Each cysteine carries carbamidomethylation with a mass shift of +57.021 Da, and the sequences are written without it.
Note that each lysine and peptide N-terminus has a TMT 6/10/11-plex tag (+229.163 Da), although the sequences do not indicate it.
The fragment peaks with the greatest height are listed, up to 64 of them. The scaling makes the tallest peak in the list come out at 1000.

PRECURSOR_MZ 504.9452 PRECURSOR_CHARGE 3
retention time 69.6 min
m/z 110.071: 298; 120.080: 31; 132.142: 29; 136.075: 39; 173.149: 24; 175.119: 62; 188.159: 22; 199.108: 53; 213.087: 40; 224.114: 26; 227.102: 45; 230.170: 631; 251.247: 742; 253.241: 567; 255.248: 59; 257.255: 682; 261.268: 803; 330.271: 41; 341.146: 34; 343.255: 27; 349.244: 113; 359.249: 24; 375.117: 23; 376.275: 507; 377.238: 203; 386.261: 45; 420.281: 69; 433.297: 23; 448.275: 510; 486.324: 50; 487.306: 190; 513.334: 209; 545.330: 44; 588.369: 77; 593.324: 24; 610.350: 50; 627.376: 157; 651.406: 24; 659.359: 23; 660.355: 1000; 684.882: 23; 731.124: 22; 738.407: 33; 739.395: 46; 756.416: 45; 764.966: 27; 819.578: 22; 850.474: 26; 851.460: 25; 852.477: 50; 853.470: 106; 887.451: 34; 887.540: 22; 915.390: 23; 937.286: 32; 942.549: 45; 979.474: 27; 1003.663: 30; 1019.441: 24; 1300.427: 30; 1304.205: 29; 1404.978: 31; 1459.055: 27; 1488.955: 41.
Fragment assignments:
| m/z | ion |
|---|---|
| 110.071 | imm H |
| 120.080 | imm F |
| 199.108 | PE-28 internal |
| 213.087 | PD internal |
| 227.102 | PE internal |
| 230.170 | whole tag |
| 341.146 | PEN internal |
| 349.244 | a1 |
| 359.249 | y1-17 |
| 376.275 | y1 |
| 377.238 | b1 |
| 420.281 | a2 |
| 448.275 | b2 |
| 513.334 | y2 |
| 545.330 | b3 |
| 610.350 | y3-17 |
| 627.376 | y3 |
| 660.355 | b4 |
| 738.407 | y4-18 |
| 739.395 | b5-18 |
| 756.416 | y4 |
| 853.470 | y5 |
Possible peptides:
1) FAPDPENHK, 99%
Molecular formula: C63[13C]8H107N15[15N]2O19
Theoretical neutral mass: 1511.8138 Da
Precursor mass error: -0.0 ppm
Explained intensity: 50%
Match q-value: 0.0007
Observed mass: 1511.814 Da
Residues the ladder does not order: none

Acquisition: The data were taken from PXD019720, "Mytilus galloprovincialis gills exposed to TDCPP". The sample comes from Mytilus galloprovincialis. Recorded for this sample: run type: fraction series; material: gills; mixed conditions: control, solvent control (acetone) and TDCPP 10 µg/L at 7 and 28 days; extract: high pH reversed-phase peptide fraction; fraction: fraction 4. Protease used: trypsin. The instrument was LTQ Orbitrap Elite.